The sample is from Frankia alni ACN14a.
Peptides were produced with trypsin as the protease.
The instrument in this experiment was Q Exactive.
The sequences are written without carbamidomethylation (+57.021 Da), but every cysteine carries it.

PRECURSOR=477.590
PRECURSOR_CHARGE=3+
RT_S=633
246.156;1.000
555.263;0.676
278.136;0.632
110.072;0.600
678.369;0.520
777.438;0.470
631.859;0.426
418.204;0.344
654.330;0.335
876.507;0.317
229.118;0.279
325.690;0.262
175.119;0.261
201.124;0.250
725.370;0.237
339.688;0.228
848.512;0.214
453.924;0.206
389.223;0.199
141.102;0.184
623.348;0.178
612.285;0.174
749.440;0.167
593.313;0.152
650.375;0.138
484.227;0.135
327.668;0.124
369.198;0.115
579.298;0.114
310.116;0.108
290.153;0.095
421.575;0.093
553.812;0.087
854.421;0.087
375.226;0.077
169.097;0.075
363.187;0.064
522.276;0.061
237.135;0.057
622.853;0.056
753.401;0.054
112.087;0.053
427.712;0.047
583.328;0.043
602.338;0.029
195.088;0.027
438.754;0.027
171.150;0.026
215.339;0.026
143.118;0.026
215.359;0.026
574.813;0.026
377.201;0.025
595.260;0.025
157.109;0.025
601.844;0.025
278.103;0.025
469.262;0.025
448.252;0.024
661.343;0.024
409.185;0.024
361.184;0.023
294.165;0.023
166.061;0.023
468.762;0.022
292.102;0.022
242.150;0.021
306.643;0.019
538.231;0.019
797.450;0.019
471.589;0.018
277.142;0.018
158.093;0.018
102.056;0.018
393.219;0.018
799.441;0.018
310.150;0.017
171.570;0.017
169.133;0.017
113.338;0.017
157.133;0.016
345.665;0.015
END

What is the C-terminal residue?
Arginine (R)

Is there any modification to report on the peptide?
Nope.

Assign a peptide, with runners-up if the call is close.
HRVEGVVVHGDAR, probability 0.99

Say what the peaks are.
y2: 246.156
y5: 555.263
y5²⁺: 278.136
immonium H: 110.072
b6: 678.369
b7: 777.438
y4: 418.204
y6: 654.330
b8: 876.507
int VE: 229.118
y1: 175.119
int VE-CO: 201.124
b6²⁺: 339.688
a8: 848.512
b7²⁺: 389.223
a7: 749.440
b11²⁺: 593.313
a6: 650.375
y6²⁺: 327.668
b5: 579.298
int HGD: 310.116
b5²⁺: 290.153
b3-H2O: 375.226
b4: 522.276
int VH: 237.135
y7: 753.401
immonium R-NH3: 112.087
int HG: 195.088
b8²⁺: 438.754
y7²⁺: 377.201
y1-H2O: 157.109
b6-NH3: 661.343
int VHGD: 409.185
y3: 361.184
b2: 294.165
y5-NH3: 538.231
precursor-H2O³⁺: 471.589
b2-NH3: 277.142
y1-NH3: 158.093
immonium E: 102.056

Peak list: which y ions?
y1, y2, y3, y4, y5, y6 and y7.

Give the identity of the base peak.
m/z 246.156 = y2; the last 2 residues (AR), charge 1+.

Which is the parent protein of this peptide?
Riboflavin biosynthesis protein (ribF, Q0RDS9), residues 188 to 200.